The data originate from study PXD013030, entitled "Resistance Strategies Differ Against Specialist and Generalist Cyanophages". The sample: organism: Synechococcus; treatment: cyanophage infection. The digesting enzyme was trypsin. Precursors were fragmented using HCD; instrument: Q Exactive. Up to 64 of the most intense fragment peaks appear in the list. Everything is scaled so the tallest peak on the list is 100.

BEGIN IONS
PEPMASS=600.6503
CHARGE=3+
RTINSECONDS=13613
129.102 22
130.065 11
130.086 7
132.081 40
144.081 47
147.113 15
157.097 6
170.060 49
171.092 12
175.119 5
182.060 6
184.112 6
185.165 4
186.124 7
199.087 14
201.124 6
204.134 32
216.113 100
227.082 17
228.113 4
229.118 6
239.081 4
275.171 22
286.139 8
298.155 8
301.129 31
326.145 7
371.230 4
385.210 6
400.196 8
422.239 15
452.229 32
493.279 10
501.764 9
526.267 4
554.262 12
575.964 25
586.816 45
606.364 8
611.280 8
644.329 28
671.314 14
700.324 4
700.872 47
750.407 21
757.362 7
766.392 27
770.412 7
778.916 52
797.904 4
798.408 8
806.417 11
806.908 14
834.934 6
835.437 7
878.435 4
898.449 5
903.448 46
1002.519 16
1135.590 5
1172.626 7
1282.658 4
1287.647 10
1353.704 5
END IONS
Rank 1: (cam)-WGVLDGLVHC(cam)LAFAGK
Estimated probability: 60%
Neutral mass: 1798.929 Da
Marked peaks:
147.11,y(1)
204.13,y(2)
275.17,y(3)
422.24,y(4)
493.28,y(5)
606.36,y(6)
766.39,y(7)
903.45,y(8)
452.23,y(8)²⁺
1002.52,y(9)
501.76,y(9)²⁺
1172.63,y(11)
586.82,y(11)²⁺
1287.65,y(12)
644.33,y(12)²⁺
700.87,y(13)²⁺
750.41,y(14)²⁺
778.92,y(15)²⁺
301.13,b(2)
400.20,b(3)
798.41,b(7)
129.10,y(1)-H2O
130.09,y(1)-NH3
186.12,y(2)-H2O
216.11,a(1)
157.10,internal GV
201.12,internal LD-CO
229.12,internal LD
286.14,internal LDG
385.21,internal GVLD